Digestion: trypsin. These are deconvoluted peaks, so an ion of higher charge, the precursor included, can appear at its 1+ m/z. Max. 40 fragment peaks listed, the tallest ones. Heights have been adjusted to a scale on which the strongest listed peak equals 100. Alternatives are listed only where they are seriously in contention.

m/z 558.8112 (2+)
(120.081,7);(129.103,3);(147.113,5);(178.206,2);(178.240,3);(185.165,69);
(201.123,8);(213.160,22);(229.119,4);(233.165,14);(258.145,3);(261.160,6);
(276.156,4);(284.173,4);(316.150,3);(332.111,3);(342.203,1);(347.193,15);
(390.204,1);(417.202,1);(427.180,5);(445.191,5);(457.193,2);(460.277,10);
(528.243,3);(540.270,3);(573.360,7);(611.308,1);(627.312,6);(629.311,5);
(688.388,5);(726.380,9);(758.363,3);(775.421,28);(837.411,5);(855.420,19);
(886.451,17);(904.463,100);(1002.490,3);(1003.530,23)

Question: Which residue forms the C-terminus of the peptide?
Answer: The residue is lysine (K).

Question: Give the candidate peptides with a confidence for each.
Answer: LVESDLLAEK
P(correct): 99%
Competing matches: none

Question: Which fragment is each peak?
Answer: {"y1 +K": 147.113, "y2 +E": 276.156, "y3 +A": 347.193, "y4 +L": 460.277, "y5 +L": 573.360, "y6 +D": 688.388, "y7 +S": 775.421, "y8 +E": 904.463, "y9 +V": 1003.530, "b2 +LV": 213.160, "b3 +E": 342.203, "y1-H2O": 129.103, "y2-H2O": 258.145, "y8-H2O": 886.451, "a2": 185.165, "int(VE-CO)": 201.123, "int(VE)": 229.119, "int(VES)": 316.150, "int(ESD)": 332.111, "int(ESDL)": 445.191}